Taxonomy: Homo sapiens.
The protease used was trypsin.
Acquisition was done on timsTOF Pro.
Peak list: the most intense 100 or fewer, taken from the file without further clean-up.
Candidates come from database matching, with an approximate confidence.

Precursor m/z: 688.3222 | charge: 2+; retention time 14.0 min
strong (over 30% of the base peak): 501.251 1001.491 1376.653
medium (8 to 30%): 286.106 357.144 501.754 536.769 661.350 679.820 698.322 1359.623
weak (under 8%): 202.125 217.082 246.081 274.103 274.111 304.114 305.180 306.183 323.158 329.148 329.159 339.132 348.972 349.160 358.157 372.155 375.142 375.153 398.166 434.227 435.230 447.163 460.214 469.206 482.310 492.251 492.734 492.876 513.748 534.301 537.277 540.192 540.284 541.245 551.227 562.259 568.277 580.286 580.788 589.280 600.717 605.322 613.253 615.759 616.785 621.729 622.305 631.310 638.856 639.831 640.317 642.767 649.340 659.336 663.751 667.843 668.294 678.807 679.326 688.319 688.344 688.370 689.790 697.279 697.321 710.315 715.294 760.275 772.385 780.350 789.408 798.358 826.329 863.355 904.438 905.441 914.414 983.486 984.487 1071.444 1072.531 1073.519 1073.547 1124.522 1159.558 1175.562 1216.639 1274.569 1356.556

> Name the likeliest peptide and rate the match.
TDSAPDQQVETGK
Confidence in the match: almost certain, 99%
Runners-up: none close

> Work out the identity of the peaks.
m/z 305.180: y3+
m/z 434.227: y4+
m/z 661.350: y6+
m/z 789.408: y7+
m/z 904.438: y8+
m/z 1001.491: y9+
m/z 501.251: y9++
m/z 1072.531: y10+
m/z 536.769: y10++
m/z 1159.558: y11+
m/z 580.286: y11++
m/z 1274.569: y12+
m/z 217.082: b2+
m/z 304.114: b3+
m/z 375.153: b4+
m/z 715.294: b7+
m/z 1071.444: b10+
m/z 772.385: y7-NH3+
m/z 983.486: y9-H2O+
m/z 492.251: y9-H2O++
m/z 492.734: y9-NH3++
m/z 286.106: b3-H2O+
m/z 357.144: b4-H2O+
m/z 697.279: b7-H2O+
m/z 826.329: b8-NH3+
m/z 679.326: precursor-H2O++
m/z 679.820: precursor-NH3++
m/z 688.319: precursor++
m/z 274.103: internal DSA
m/z 372.155: internal DQQ
m/z 469.206: internal PDQQ
m/z 568.277: internal PDQQV
m/z 697.321: internal PDQQVE
m/z 501.754: y9++ isotope
m/z 984.487: y9-H2O+ isotope

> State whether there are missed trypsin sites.
It has none.

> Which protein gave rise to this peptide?
Rho GTPase-activating protein 21 (ARHGAP21, Q5T5U3), residues 669 to 681.

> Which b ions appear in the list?
b2, b3, b4, b7 and b10.

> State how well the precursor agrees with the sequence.
Calc. m/z 688.3204, error +2.6 ppm.